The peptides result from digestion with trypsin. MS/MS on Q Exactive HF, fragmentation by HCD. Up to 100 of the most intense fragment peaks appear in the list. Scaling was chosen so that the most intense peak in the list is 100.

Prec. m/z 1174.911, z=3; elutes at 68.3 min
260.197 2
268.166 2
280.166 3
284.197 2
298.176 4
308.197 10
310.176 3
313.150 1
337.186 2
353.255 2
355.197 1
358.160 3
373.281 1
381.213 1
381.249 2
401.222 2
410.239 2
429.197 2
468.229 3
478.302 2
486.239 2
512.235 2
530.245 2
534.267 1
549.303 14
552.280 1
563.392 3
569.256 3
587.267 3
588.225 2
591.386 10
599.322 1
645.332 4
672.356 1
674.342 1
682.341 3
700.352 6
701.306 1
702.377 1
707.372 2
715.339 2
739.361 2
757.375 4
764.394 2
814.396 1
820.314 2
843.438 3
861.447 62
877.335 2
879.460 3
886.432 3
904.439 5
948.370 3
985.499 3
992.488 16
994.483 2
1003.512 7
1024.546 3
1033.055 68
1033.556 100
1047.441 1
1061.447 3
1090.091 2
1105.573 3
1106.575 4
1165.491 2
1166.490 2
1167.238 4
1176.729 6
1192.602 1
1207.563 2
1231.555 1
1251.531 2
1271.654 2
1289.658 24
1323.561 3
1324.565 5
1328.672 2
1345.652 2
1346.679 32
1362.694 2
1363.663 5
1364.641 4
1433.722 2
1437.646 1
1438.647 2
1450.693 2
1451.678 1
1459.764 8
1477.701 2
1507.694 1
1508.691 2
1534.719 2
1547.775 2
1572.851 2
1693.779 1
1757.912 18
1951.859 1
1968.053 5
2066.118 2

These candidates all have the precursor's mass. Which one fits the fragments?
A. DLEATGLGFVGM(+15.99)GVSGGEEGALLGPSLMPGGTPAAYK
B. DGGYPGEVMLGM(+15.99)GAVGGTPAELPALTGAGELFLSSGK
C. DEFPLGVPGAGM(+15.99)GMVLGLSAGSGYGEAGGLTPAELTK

A fits best. The b and y ions that match come to 27 for A, 0 for B and 0 for C.

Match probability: 99%
Interpreted peaks: 268.166: int(LGP); 280.166: int(PSL-H2O); 298.176: int(PSL); 310.176: y2; 313.150: int(PGGT); 355.197: int(LGPS); 358.160: b3; 381.213: y3; 429.197: b4; 512.235: b5-H2O; 530.245: b5; 549.303: y5; 569.256: b6-H2O; 587.267: b6; 645.332: y13²⁺; 672.356: a7; 682.341: b7-H2O; 700.352: b7; 707.372: y7; 739.361: b8-H2O; 757.375: b8; 764.394: y8; 843.438: y9-H2O; 861.447: y9; 886.432: b9-H2O; 904.439: b9; 985.499: b10-H2O; 992.488: y10; 1003.512: b10; 1105.573: y11; 1192.602: y12; 1207.563: b12; 1271.654: y13-H2O; 1289.658: y13; 1328.672: y14-H2O; 1345.652: b14-H2O; 1346.679: y14; 1363.663: b14; 1450.693: b15; 1459.764: y15; 1547.775: y33²⁺; 1572.851: y16; 1693.779: b18
Probable co-eluting peptide: LGIPPLPLNAQQTTELC(+57.02)ELLK, 2+, precursor 1174.65. Ions: 260.197: y2; 284.197: b3; 373.281: y3; 381.249: b4; 478.302: b5; 591.386: b6; 1106.575: y9; 1362.694: y11; 1757.912: y15; 1968.053: y17